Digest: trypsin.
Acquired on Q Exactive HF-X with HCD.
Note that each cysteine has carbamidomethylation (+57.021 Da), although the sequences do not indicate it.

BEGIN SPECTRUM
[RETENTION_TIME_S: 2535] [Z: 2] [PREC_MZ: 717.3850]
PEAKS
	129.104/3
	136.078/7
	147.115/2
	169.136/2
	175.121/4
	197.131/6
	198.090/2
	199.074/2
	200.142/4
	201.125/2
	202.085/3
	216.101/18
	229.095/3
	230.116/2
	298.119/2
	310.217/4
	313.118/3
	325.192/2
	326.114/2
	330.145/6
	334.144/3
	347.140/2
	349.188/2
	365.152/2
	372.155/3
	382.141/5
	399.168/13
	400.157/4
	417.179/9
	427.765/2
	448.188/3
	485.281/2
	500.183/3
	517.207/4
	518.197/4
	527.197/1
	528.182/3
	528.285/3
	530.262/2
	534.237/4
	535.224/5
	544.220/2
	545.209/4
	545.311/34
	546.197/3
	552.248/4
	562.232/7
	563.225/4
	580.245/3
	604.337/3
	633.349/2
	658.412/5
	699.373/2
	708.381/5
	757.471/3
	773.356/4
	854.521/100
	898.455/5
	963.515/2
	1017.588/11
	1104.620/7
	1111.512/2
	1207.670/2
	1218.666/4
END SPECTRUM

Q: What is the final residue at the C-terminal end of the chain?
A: Arginine [R].

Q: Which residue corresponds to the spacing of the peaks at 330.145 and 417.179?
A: Gap of 87.034 observed, consistent with residue mass 87.032 for serine (S).

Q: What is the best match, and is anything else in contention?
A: TNNSYPVIPVSSR (prob. 99%)

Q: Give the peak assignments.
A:
136.078 → immonium Y
169.136 → internal PV-CO
175.121 → y1
197.131 → internal PV
198.090 → b2-H2O
199.074 → b2-NH3
202.085 → internal NS
216.101 → b2
229.095 → internal NN
310.217 → internal PVI
313.118 → b3-NH3
330.145 → b3
347.140 → internal NSY-H2O
349.188 → y3
365.152 → internal NSY
399.168 → b4-H2O
417.179 → b4
427.765 → y8++
528.285 → y5-NH3
545.311 → y5
552.248 → a5
562.232 → b5-H2O
580.245 → b5
708.381 → parent-H2O++
757.471 → y7
854.521 → y8
1017.588 → y9
1104.620 → y10
1218.666 → y11

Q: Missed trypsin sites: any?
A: No, none.

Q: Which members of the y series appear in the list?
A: y1, y3, y5, y7, y8, y9, y10 and y11.